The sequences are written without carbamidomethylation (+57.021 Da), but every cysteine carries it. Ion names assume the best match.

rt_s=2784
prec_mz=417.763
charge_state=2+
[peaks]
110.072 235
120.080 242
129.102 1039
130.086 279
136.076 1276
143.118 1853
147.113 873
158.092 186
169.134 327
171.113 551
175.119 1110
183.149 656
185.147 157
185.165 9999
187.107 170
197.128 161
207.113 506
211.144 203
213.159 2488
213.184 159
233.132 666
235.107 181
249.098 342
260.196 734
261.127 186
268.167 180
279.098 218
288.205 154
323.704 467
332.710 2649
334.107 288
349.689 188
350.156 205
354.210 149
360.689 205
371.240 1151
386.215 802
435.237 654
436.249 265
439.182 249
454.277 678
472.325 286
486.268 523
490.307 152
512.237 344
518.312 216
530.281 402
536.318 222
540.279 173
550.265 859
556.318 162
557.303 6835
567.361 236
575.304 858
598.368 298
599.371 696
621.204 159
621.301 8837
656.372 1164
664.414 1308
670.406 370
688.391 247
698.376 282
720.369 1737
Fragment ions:
147.11,y1 +K
454.28,y4 +GLH
567.36,y5 +I
664.41,y6 +P
332.71,y6^2
171.11,b2 +GI
268.17,b3 +P
129.10,y1-H2O
130.09,y1-NH3
670.41,b7-H2O
143.12,a2
110.07,imm(H)
Candidate peptides:
1. GIPIGLHK [0.95]
Modified residues: none
Molecular formula: C39H67N11O9
Calculated monoisotopic mass: 833.5123 Da
Cleavages seen: 4 of 7
Observed mass: 833.511 Da
Probably mixed in: LVADM[Oxidation]IR (2+), giving y1 175.12, b2 213.16, y2 288.21, y3 435.24, y4 550.27, y5 621.30, y6 720.37

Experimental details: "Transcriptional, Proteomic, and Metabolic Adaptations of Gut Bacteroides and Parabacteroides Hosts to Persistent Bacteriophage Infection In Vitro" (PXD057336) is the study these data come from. The peptides come from proteins digested with trypsin. The spectra come from Orbitrap Exploris 480, and fragmentation was by HCD.